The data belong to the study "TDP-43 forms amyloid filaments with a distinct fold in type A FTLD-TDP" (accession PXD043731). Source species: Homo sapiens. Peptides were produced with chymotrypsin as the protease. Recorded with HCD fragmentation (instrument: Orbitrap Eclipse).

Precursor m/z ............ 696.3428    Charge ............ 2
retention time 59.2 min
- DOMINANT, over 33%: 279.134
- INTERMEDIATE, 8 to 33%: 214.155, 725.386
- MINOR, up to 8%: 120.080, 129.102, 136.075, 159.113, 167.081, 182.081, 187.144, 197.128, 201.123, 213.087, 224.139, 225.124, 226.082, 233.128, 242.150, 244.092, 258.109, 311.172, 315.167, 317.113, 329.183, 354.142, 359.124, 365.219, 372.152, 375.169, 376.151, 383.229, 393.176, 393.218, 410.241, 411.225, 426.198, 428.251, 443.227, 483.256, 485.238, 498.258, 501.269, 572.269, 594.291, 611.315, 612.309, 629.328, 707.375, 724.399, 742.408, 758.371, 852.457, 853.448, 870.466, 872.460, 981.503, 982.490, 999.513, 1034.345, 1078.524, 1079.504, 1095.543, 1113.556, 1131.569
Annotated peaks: Imm-Y 136.075 | y1 182.081 | int(LS) 201.123 | a2 214.155 | b2-H2O 224.139 | b2-NH3 225.124 | int(EN-H2O) 226.082 | b2 242.150 | int(EN) 244.092 | int(QE) 258.109 | y2 279.134 | b3-H2O 311.172 | int(SNL) 315.167 | b3 329.183 | int(QEN-H2O) 354.142 | int(QEN) 372.152 | y3-H2O 375.169 | y3-NH3 376.151 | y3 393.176 | b4-H2O 410.241 | b4-NH3 411.225 | b4 428.251 | int(SNLQ) 443.227 | int(NLQE) 485.238 | b5-NH3 498.258 | b6-H2O 611.315 | b6 629.328 | b7-H2O 724.399 | b7-NH3 725.386 | b7 742.408 | b8-H2O 852.457 | b8-NH3 853.448 | b8 870.466 | b9-H2O 981.503 | b9-NH3 982.490 | b9 999.513 | b10-H2O 1095.543 | b10 1113.556
Proposed sequence: QLSVSNLQENPY [very strong]
Bond coverage: 9 of 11; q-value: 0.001; Protein's organism: Homo sapiens; Order not shown by the fragments: Q1-L2, S5-N6